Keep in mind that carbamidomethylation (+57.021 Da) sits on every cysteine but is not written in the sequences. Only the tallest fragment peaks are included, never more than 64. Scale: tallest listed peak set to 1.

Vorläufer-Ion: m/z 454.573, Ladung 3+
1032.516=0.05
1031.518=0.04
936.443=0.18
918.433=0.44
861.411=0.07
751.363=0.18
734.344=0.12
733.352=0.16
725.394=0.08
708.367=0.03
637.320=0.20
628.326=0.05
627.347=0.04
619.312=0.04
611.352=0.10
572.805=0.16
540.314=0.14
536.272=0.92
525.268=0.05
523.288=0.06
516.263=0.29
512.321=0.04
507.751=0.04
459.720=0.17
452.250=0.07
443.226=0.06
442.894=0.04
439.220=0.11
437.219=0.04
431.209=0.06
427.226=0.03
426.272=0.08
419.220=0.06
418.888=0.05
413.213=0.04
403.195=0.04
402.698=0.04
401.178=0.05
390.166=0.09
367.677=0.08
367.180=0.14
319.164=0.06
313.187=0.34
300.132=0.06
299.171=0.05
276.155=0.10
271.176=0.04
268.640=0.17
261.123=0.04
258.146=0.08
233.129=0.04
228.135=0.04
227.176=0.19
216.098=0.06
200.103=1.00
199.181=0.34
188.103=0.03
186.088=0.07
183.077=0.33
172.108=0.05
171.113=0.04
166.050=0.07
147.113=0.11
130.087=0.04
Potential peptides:
#1 AQILGGANTPYEK | 0.99
Elemental formula: C60H96N16O20
Theoretical neutral mass: 1360.6987 Da
Cleavages seen: 10 of 12
Species: Homo sapiens
Order not shown by the fragments: A1-Q2
Peak assignments:
147.11: y1+
276.16: y2+
439.22: y3+
536.27: y4+
268.64: y4++
637.32: y5+
319.16: y5++
751.36: y6+
936.44: y9+
525.27: y10++
200.10: b2+
313.19: b3+
426.27: b4+
540.31: b6+
611.35: b7+
725.39: b8+
130.09: y1-NH3+
258.15: y2-H2O+
619.31: y5-H2O+
733.35: y6-H2O+
367.18: y6-H2O++
402.70: y7-H2O++
403.20: y7-NH3++
861.41: y8-H2O+
431.21: y8-H2O++
918.43: y9-H2O+
459.72: y9-H2O++
1031.52: y10-H2O+
516.26: y10-H2O++
572.81: y11-H2O++
183.08: b2-NH3+
523.29: b6-NH3+
708.37: b8-NH3+
172.11: a2+
512.32: a6+
171.11: LG internal
186.09: AN internal
188.10: NT-CO internal
199.18: IL-CO internal
216.10: NT internal
227.18: IL internal
228.14: LGG internal
233.13: PY-CO internal
261.12: PY internal
299.17: LGGA internal
300.13: GGAN internal
390.17: PYE internal
1032.52: y10-H2O+ isotope

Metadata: The specimen is from Homo sapiens. Digest: trypsin. Tandem mass spectra were obtained by HCD.